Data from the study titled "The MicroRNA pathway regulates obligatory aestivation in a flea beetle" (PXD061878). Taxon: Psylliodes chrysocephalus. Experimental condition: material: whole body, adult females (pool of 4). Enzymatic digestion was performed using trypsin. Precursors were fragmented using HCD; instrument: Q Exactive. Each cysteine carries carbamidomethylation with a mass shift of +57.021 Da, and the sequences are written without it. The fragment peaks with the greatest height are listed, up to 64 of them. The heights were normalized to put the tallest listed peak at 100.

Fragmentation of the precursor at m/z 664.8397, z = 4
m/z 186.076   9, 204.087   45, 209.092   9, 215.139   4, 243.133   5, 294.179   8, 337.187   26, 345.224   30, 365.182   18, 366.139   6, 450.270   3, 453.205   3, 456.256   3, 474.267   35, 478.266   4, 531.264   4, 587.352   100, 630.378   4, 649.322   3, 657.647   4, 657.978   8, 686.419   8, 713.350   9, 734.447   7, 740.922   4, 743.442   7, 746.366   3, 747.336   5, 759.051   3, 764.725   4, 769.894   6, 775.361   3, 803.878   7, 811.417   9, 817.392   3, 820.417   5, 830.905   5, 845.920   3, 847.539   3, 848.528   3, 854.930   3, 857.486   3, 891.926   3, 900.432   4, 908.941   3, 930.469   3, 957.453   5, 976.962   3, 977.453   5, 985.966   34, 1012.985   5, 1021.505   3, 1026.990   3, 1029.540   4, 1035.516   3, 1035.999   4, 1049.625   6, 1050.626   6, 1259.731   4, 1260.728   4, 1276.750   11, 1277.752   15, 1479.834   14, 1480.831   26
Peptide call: [Gln->pyro-Glu]-QPGVIDSHLVMHQLTCNGVLEGIR (near certain)
Mods: cyclisation to pyroglutamate on the N-terminus; Molecular formula: C114H186N34O35S2; Calculated monoisotopic mass: 2655.3261 Da; Precursor error: +1.3 ppm; Intensity explained: 63%; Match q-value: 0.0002; Protein: Myosin heavy chain, muscle (PSYICH_LOCUS1747, A0A9P0CBR1); Location: 679-702; Organism: Psylliodes chrysocephalus; Residues whose order the peaks leave open: Q1-P2, G3-V4, D6-H8, M11-H12, G22-R24
Identified fragments:
* 345.224 = y3
* 474.267 = y4
* 587.352 = y5
* 294.179 = y5 2+
* 686.419 = y6
* 743.442 = y7
* 857.486 = y8
* 764.725 = y20 3+
* 209.092 = b2
* 365.182 = b4
* 478.266 = b5
* 817.392 = b8
* 930.469 = b9
* 1029.540 = b10
* 649.322 = b12 2+
* 713.350 = b13 2+
* 769.894 = b14 2+
* 820.417 = b15 2+
* 900.432 = b16 2+
* 957.453 = b17 2+
* 985.966 = b18 2+
* 657.647 = b18 3+
* 456.256 = y4-H2O
* 854.930 = y15-H2O 2+
* 811.417 = b15-H2O 2+
* 891.926 = b16-NH3 2+
* 976.962 = b18-H2O 2+
* 977.453 = b18-NH3 2+
* 1026.990 = b19-NH3 2+
* 337.187 = a4
* 450.270 = a5
* 215.139 = internal LT
* 243.133 = internal LE
* 657.978 = b18 3+ iso1